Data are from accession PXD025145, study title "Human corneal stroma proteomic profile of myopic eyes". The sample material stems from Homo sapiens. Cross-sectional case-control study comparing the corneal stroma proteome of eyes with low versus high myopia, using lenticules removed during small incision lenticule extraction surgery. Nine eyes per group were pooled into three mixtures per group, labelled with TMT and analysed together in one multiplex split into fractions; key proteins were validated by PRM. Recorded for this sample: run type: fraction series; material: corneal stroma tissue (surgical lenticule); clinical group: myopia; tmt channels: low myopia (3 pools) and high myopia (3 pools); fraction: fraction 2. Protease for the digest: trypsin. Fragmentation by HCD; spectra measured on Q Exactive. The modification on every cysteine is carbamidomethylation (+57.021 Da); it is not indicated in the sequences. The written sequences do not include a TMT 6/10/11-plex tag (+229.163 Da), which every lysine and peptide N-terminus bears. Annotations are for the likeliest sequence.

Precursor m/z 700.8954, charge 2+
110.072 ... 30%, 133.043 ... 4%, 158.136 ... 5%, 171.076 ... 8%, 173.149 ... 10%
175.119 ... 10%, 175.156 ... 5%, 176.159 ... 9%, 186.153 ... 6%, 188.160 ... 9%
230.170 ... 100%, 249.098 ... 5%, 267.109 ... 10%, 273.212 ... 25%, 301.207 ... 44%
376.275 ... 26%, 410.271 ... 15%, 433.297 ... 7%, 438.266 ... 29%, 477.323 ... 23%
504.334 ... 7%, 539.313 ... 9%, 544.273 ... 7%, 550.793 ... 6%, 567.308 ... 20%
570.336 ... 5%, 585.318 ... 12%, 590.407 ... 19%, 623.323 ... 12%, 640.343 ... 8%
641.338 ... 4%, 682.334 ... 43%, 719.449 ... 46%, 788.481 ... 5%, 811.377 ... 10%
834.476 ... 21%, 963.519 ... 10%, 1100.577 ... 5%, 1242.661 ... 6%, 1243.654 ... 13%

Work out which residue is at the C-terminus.
K = lysine.

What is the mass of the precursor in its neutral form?
1399.776 Da [(m/z − 1.00728) × 2].

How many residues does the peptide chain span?
It contains 8 residues.

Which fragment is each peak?
* 230.170 = whole tag
* 719.449 = y4
* 301.207 = b1
* 682.334 = b4
* 110.072 = imm H
* 438.266 = b2
* 376.275 = y1
* 273.212 = a1
* 477.323 = y2
* 834.476 = y5
* 567.308 = b3
* 590.407 = y3
* 410.271 = a2
* 267.109 = internal-HE
* 963.519 = y6
* 811.377 = b5
* 539.313 = a3
* 550.793 = y7^2
* 1100.577 = y7
* 249.098 = internal-HE-H2O

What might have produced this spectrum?
* AHEN(+0.98)EITK | secure, 99%

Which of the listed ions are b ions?
b1, b2, b3, b4 and b5.